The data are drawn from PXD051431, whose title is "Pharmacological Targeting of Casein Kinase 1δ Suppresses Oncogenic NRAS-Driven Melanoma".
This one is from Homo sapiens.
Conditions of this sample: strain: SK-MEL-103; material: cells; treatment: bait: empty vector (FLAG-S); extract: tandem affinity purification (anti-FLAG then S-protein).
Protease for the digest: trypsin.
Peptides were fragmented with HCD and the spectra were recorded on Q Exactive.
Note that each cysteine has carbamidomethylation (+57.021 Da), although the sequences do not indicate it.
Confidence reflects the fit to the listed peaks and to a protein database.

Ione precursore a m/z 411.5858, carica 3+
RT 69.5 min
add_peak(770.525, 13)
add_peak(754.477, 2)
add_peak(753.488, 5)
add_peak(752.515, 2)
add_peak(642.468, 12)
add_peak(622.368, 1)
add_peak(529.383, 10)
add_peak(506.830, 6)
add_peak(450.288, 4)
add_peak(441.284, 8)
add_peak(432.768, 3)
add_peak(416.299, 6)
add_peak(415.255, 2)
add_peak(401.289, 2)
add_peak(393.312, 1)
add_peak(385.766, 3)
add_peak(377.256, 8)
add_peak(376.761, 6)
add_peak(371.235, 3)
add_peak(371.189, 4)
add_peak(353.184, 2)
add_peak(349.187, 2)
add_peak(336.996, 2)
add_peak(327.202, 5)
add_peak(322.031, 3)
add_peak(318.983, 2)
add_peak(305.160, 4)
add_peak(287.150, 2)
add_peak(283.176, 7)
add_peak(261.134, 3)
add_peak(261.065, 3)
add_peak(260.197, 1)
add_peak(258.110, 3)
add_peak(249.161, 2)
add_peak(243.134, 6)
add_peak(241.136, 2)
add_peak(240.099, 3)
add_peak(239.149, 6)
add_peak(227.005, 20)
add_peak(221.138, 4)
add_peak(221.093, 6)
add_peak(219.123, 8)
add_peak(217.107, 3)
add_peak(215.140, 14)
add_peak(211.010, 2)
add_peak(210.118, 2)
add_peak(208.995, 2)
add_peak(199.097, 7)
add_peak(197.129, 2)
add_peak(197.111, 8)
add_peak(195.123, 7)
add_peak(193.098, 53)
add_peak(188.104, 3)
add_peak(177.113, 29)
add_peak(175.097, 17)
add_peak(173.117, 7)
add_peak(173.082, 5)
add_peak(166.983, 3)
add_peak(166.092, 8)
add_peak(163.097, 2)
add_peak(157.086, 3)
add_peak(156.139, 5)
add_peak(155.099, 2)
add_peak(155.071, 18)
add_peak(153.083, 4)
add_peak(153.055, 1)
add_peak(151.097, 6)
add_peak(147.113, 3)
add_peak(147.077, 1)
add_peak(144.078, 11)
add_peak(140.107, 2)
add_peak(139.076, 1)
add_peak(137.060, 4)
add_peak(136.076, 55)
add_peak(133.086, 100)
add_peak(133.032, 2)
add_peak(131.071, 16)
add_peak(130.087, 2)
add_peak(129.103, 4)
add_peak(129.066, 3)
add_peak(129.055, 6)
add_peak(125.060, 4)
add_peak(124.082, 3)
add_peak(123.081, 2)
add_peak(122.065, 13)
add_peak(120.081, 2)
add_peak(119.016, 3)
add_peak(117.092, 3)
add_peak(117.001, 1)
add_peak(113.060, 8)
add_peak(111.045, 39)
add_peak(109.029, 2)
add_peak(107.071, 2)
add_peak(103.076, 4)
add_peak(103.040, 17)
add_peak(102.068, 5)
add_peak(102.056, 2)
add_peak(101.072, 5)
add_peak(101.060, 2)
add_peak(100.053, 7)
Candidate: GYLEQLLRLK, probability 99%
Modifications: none | Chemical formula: C57H97N15O15 | Calculated monoisotopic mass: 1231.7289 Da | Bonds covered: 8 of 9 | From protein: Alpha-S1-casein (CSN1S1, P02662) | Protein's organism: Bos taurus | Observed mass: 1231.736 Da | Termini: one end was not made by the enzyme
Peak identities: {"101.072": "imm Q", "102.056": "imm E", "129.103": "y1-18", "130.087": "y1-17", "136.076": "imm Y", "147.113": "y1", "193.098": "a2", "221.093": "b2", "260.197": "y2", "377.256": "y6-17^2+", "385.766": "y6^2+", "416.299": "y3", "441.284": "y7-18^2+", "450.288": "y7^2+", "506.830": "y8^2+", "529.383": "y4", "642.468": "y5", "770.525": "y6"}